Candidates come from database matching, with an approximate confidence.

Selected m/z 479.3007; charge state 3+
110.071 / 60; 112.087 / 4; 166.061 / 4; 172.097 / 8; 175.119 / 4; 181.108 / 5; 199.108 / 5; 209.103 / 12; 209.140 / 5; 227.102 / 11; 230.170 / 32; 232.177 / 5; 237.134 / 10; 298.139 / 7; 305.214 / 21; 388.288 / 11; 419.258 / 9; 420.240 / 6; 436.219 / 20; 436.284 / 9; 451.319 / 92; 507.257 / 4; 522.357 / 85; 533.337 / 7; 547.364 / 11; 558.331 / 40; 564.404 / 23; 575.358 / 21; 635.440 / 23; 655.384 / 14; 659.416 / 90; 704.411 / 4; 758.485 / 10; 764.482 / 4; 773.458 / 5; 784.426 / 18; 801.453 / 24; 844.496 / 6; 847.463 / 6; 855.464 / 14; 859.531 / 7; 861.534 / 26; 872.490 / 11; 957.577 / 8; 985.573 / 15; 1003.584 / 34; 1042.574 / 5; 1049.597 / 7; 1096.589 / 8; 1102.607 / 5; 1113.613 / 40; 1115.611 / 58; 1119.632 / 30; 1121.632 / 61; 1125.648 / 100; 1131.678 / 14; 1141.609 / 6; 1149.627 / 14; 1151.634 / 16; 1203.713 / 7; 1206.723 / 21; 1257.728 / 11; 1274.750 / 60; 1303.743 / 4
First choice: [TMTpro]-NRPEALK[TMTpro]
Probability: 99%
Formula: C51[13C]14H112N14[15N]4O17; Theoretical neutral mass: 1434.8804 Da; Error: -0.1 ppm; Share of listed intensity explained: 30%; Backbone bonds with an ion: 6 of 6; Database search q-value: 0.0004; From protein: Methionine-R-sulfoxide reductase B1 (Msrb1, Q9JLC3); Position in protein: 62-68; Neutral mass: 1434.880 Da; Residues whose order the peaks leave open: none
Annotated peaks: 451.319 -> y1 | 558.331 -> b2-NH3 | 861.534 -> y5 | 801.453 -> b4 | 564.404 -> y2 | 635.440 -> y3 | 575.358 -> b2 | 305.214 -> tag ion | 784.426 -> b4-NH3 | 985.573 -> b6 | 855.464 -> b5-NH3 | 655.384 -> b3-NH3 | 547.364 -> a2 | 872.490 -> b5 | 419.258 -> b1 | 957.577 -> a6 | 298.139 -> int(PEA) | 844.496 -> a5 | 773.458 -> a4 | 764.482 -> y4 | 112.087 -> R-NH3 immonium

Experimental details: The material is from Mus musculus. Sample conditions: strain: C57BL/6J; genotype: wild type; mixed in run: ages 6, 15, 24 and 30 months. Digest: trypsin. These spectra were measured on Orbitrap Fusion Lumos.